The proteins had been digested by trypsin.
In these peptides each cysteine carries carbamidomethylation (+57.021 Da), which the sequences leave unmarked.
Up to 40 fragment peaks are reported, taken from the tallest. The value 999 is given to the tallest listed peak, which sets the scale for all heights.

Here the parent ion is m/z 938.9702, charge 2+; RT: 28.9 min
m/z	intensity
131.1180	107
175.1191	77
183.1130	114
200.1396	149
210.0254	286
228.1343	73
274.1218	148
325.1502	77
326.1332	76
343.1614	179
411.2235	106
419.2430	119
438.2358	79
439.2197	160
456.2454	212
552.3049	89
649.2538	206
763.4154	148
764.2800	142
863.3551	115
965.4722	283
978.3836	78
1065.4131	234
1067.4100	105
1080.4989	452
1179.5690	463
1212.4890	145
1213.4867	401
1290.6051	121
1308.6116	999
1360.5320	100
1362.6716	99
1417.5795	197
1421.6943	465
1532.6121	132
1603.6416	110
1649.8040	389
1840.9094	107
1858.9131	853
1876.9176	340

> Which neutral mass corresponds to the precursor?
The calculation (m/z − 1.00728) × 2 returns 1875.926 Da.

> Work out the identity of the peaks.
* 175.1191 = y1 +R
* 419.2430 = y3 +ML
* 763.4154 = y6 +TKD
* 965.4722 = y8 +SD
* 1080.4989 = y9 +D
* 1179.5690 = y10 +V
* 1308.6116 = y11 +E
* 1421.6943 = y12 +I
* 1649.8040 = y14 +DL
* 228.1343 = b2 +QV
* 343.1614 = b3 +D
* 456.2454 = b4 +L
* 1290.6051 = y11-18
* 325.1502 = b3-18
* 326.1332 = b3-17
* 438.2358 = b4-18
* 439.2197 = b4-17
* 552.3049 = b5-17
* 200.1396 = a2

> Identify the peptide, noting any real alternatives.
  QVDLIEVDSDTKDMLR (confidence 0.99)